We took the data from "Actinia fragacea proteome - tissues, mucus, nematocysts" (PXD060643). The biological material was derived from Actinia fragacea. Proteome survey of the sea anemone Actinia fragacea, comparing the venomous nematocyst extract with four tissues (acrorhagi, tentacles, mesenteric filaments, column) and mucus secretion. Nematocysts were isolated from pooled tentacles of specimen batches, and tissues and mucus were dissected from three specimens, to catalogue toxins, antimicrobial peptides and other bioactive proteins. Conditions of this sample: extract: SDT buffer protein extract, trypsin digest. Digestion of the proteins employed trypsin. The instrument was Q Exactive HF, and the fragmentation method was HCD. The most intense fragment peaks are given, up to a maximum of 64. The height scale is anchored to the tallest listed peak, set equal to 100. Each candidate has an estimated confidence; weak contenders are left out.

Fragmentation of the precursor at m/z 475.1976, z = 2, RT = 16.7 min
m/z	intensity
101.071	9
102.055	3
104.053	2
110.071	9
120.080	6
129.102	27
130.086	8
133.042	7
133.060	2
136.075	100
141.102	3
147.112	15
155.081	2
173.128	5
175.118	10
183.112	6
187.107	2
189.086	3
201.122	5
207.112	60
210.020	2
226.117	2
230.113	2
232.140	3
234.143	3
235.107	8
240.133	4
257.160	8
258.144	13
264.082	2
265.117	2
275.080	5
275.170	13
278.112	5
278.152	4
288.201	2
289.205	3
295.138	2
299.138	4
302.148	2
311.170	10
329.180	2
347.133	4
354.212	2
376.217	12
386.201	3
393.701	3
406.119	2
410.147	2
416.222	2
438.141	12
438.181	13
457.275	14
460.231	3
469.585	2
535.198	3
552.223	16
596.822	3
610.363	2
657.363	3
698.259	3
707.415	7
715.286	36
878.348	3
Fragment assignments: 104.053 = M immonium, 129.102 = y1-H2O, 130.086 = y1-NH3, 133.042 = C(cam) immonium, 136.075 = Y immonium, 147.112 = y1, 207.112 = a2, 235.107 = b2, 275.080 = internal NC[Carbamidomethyl], 278.112 = internal YN, 278.152 = y2, 406.119 = internal NC[Carbamidomethyl]M, 438.141 = internal YNC[Carbamidomethyl], 438.181 = y3, 535.198 = y4-NH3, 552.223 = y4, 698.259 = y5-NH3, 715.286 = y5, 878.348 = y6
Hits:
1. AYYNC[Carbamidomethyl]MK, probability 0.99
Theoretical neutral mass: 948.3834 Da | Error: -2.9 ppm | Protein match: Uncharacterized protein LOC116303925 (LOC116303925, A0A6P8IT01) | Residues: 64-70